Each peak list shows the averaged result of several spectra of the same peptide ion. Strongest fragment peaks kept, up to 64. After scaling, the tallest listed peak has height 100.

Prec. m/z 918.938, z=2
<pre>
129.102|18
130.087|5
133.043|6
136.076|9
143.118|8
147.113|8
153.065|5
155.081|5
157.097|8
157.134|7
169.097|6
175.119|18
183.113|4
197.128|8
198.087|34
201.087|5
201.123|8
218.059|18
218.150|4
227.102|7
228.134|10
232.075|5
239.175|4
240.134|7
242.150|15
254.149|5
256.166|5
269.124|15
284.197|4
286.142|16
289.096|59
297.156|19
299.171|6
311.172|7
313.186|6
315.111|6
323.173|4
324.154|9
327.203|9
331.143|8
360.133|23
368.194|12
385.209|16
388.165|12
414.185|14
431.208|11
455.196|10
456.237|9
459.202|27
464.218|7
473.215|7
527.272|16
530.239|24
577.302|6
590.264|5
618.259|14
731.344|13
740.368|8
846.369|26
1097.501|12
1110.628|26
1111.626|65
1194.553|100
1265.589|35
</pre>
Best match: GC[Carbamidomethyl]AVAIAPPEMYIDMAK, firm, 99%
Modified residues: carbamidomethylation on C2; Explained intensity: 45%; Bonds covered: 10 of 16; Order not shown by the fragments: G1-C2, P8-Y12, D14-M15
Labelled peaks:
<pre>
129.102|18 <y1-H2O+>
130.087|5 <y1-NH3+>
133.043|6 <imm C(cam)>
136.076|9 <imm Y>
143.118|8 <?>
147.113|8 <y1+>
153.065|5 <?>
155.081|5 <?>
157.097|8 <?>
157.134|7 <?>
169.097|6 <?>
175.119|18 <?>
183.113|4 <?>
197.128|8 <?>
198.087|34 <?>
201.087|5 <?>
201.123|8 <y2-NH3+>
218.059|18 <b2+>
218.150|4 <y2+>
227.102|7 <?>
228.134|10 <?>
232.075|5 <?>
239.175|4 <?>
240.134|7 <?>
242.150|15 <AVA internal>
254.149|5 <?>
256.166|5 <AIA internal>
269.124|15 <?>
284.197|4 <VAI internal>
286.142|16 <?>
289.096|59 <b3+>
297.156|19 <?>
299.171|6 <?>
311.172|7 <?>
313.186|6 <?>
315.111|6 <?>
323.173|4 <?>
324.154|9 <PPE internal>
327.203|9 <?>
331.143|8 <C[Carbamidomethyl]AV internal>
360.133|23 <?>
368.194|12 <?>
385.209|16 <?>
388.165|12 <b4+>
414.185|14 <?>
431.208|11 <a5+>
455.196|10 <PPEM internal>
456.237|9 <?>
459.202|27 <b5+>
464.218|7 <y4+>
473.215|7 <?>
527.272|16 <?>
530.239|24 <?>
577.302|6 <y5+>
590.264|5 <?>
618.259|14 <PPEMY internal>
731.344|13 <PPEMYI internal>
740.368|8 <?>
846.369|26 <?>
1097.501|12 <?>
1110.628|26 <?>
1111.626|65 <?>
1194.553|100 <y10+>
1265.589|35 <y11+>
</pre>

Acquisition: The sample originates from Escherichia coli. Peptides were fragmented with HCD.